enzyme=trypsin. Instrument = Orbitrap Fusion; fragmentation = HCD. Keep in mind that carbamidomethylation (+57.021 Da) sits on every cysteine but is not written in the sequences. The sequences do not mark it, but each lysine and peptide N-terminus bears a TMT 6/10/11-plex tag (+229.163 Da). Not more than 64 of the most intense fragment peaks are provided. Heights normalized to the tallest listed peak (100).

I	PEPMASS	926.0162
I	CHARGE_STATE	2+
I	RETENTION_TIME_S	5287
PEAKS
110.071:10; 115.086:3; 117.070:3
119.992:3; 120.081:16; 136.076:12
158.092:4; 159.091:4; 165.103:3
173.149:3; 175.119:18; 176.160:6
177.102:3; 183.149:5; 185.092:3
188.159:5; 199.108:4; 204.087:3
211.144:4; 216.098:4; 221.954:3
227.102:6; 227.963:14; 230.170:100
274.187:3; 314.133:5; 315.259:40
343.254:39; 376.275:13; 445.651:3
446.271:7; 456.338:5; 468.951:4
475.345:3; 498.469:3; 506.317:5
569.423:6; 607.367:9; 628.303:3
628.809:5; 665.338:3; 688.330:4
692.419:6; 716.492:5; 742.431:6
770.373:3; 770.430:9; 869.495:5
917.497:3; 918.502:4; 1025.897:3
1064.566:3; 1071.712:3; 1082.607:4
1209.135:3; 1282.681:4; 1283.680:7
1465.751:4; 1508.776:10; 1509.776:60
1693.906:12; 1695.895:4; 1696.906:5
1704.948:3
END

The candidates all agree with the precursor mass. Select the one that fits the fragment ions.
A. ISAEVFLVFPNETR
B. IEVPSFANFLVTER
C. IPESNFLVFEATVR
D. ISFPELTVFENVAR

Answer: C

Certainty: very strong
Fragment ions: 175.12 y1, 274.19 y2, 446.27 y4, 1282.68 y11, 1508.78 y13, 343.25 b1, 770.43 b5, 917.50 b6, 158.09 y1-NH3, 1064.57 y9-NH3, 315.26 a1, 742.43 a5, 314.13 internal PES, 688.33 internal PESNFL, 120.08 F immonium, 230.17 intact tag, 918.50 b6 isotope